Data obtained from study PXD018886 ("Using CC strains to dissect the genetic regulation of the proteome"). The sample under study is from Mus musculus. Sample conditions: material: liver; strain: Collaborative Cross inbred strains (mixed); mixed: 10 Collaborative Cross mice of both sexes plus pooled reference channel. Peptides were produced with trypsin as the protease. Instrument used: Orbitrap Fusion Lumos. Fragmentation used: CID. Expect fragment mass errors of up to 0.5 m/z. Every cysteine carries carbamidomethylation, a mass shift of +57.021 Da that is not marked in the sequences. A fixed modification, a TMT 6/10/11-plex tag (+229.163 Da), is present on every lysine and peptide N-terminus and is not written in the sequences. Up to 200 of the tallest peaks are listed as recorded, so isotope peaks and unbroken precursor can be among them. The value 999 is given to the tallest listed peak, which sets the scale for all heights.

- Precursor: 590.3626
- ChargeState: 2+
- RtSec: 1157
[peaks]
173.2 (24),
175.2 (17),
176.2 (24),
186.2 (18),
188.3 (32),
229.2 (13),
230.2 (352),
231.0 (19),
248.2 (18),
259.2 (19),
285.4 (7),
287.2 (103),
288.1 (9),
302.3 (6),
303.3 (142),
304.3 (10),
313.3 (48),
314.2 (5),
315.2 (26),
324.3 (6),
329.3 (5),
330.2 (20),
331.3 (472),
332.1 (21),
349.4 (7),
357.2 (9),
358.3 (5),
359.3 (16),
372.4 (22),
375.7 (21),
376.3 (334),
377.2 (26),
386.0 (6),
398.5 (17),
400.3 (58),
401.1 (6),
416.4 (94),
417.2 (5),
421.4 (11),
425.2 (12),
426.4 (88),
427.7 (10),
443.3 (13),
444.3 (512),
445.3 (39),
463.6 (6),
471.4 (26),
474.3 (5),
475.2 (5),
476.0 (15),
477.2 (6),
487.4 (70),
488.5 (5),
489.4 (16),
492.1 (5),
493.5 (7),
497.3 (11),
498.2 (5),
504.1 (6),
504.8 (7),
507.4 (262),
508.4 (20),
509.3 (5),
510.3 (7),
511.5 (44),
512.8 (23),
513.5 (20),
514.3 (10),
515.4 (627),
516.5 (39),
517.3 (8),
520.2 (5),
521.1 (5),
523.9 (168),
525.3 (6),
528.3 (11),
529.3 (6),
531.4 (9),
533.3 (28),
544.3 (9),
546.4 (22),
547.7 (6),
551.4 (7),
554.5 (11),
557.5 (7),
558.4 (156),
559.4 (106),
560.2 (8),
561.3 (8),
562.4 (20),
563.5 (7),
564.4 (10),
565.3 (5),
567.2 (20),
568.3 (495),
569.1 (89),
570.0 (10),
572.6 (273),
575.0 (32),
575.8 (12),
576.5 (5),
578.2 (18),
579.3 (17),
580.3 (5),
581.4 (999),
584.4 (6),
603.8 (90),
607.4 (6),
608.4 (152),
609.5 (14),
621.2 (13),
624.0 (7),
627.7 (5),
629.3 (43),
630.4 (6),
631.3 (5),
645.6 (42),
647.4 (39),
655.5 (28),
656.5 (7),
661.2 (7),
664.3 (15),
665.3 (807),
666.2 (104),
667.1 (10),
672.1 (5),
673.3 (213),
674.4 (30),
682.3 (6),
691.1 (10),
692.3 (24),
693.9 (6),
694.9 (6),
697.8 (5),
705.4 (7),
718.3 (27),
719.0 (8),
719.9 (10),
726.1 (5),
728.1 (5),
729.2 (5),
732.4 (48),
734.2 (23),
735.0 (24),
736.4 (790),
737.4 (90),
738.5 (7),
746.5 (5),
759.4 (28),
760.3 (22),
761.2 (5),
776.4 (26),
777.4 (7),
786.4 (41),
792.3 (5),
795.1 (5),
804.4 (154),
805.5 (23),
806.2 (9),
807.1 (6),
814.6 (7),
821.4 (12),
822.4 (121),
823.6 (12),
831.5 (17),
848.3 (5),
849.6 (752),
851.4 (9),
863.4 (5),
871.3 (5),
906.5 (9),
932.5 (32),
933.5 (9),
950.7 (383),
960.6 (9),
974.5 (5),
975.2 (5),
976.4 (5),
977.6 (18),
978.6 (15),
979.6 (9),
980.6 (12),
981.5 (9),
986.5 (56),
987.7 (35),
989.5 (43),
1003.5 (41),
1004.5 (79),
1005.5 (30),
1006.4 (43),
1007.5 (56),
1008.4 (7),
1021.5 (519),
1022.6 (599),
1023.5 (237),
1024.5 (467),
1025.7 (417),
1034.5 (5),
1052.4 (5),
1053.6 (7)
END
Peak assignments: 376.3 is y1 | 507.4 is y2 | 608.4 is y3 | 665.3 is y4 | 736.4 is y5 | 849.6 is y6 | 331.3 is b1 | 444.3 is b2 | 515.4 is b3 | 673.3 is b5 | 804.4 is b6 | 647.4 is y4-18 | 426.4 is b2-18 | 655.5 is b5-18 | 786.4 is b6-18 | 303.3 is a1 | 487.4 is a3 | 416.4 is a2 or y6-18^2+ | 581.4 is precursor-18^2+ | 377.2 is y1 isotope | 445.3 is b2 isotope | 508.4 is y2 isotope | 516.5 is b3 isotope | 609.5 is y3 isotope | 656.5 is b5-18 isotope | 666.2 is y4 isotope | 674.4 is b5 isotope | 737.4 is y5 isotope | 805.5 is b6 isotope
Best candidate: TLAGTMK
Assignment confidence: 99%
Formula: C46[13C]8H96N10[15N]2O14S
Share of listed intensity explained: 51%
Bonds covered: 6 of 6
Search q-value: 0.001
Source protein: Very long-chain specific acyl-CoA dehydrogenase, mitochondrial (Acadvl, P50544)
Species: Mus musculus
Neutral mass: 1178.711 Da
Peptide ends: one end was not made by the enzyme
Order taken from the database: none